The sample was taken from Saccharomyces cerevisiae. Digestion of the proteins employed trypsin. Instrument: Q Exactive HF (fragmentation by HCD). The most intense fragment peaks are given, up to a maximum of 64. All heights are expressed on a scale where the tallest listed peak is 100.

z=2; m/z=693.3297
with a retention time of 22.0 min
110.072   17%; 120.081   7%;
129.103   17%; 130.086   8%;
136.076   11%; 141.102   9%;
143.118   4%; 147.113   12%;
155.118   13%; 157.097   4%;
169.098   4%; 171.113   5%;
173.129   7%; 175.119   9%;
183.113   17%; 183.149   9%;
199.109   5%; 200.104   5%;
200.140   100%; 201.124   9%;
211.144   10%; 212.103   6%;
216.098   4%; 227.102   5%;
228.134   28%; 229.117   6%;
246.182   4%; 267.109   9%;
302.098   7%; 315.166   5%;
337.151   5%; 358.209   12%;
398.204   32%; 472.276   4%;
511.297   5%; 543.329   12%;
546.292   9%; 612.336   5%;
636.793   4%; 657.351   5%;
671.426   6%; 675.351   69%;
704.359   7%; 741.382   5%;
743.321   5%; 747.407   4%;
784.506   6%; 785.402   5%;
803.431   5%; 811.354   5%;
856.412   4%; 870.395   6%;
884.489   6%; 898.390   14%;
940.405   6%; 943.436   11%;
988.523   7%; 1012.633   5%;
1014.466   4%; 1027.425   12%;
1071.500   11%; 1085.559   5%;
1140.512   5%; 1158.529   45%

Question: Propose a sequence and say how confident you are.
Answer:
#1 NISGASDETLHEL - 99%

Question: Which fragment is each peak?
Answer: 398.204 (y3 +HEL) | 612.336 (y5 +TL) | 741.382 (y6 +E) | 856.412 (y7 +D) | 943.436 (y8 +S) | 1014.466 (y9 +A) | 1071.500 (y10 +G) | 1158.529 (y11 +S) | 228.134 (b2 +NI) | 315.166 (b3 +S) | 1140.512 (y11-H2O) | 200.140 (a2) | 216.098 (int(SGA)) | 110.072 (imm H)

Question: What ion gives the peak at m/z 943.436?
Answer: m/z 943.436 is assigned as y8, that is, the last 8 residues (SDETLHEL), charge 1+.

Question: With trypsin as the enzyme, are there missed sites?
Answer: Count: 0.